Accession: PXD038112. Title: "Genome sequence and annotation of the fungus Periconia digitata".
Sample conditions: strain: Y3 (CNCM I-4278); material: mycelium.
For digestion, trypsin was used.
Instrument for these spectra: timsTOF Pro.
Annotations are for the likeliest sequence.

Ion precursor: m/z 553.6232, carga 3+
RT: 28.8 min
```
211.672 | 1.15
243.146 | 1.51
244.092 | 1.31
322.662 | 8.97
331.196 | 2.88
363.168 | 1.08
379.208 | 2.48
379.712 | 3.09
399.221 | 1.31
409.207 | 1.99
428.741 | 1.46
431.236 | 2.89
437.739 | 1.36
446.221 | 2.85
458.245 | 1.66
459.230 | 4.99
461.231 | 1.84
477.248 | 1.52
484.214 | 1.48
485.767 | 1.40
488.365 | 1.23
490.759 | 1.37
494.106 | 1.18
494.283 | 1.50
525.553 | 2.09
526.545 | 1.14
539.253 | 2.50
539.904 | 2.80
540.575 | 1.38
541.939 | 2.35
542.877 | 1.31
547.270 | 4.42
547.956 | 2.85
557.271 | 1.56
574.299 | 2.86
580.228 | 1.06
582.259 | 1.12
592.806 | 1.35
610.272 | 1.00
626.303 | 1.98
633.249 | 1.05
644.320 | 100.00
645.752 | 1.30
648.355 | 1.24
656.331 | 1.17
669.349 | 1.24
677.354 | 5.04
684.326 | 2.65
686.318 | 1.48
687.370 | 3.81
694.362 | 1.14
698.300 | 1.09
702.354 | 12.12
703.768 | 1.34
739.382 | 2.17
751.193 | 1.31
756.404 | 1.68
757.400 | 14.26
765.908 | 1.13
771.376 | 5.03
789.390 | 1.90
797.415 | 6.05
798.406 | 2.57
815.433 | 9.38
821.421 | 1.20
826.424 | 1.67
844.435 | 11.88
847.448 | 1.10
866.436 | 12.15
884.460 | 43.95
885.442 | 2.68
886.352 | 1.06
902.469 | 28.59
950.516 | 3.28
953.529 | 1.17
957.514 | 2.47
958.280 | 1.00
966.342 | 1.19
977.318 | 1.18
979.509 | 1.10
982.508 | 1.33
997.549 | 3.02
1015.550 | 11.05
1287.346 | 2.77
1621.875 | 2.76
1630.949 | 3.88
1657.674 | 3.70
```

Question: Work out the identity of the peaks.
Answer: y3 = 331.196, y4 = 446.221, y5 = 547.270, y6 = 644.320, y6(2+) = 322.662, y7 = 757.400, y7(2+) = 379.208, y8 = 844.435, y9 = 957.514, y14(2+) = 765.908, b3 = 363.168, b6 = 702.354, b7 = 815.433, b8 = 902.469, b9 = 1015.550, y6-18 = 626.303, y7-18 = 739.382, y8-18 = 826.424, b4-18 = 458.245, b4-17 = 459.230, b7-18 = 797.415, b7-17 = 798.406, b7-18(2+) = 399.221, b8-18 = 884.460, b8-17 = 885.442, b9-18 = 997.549, b12-17(2+) = 656.331, parent-17(3+) = 547.956

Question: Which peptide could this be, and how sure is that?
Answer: QPHLPELSLPTDSPK
Estimated probability: 99%
Other possibilities: none

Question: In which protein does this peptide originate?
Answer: histidine kinase (PDIGIT_LOCUS12871, A0A9W4XQ99), residues 1248 to 1262.

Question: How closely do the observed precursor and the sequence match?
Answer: The theoretical value, m/z 553.6298, yields a relative error of -11.9 ppm.

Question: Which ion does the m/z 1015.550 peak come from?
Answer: The ion b9 accounts for m/z 1015.550: the first 9 residues (QPHLPELSL), charge 1+.

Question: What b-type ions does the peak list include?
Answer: b3, b6, b7, b8 and b9.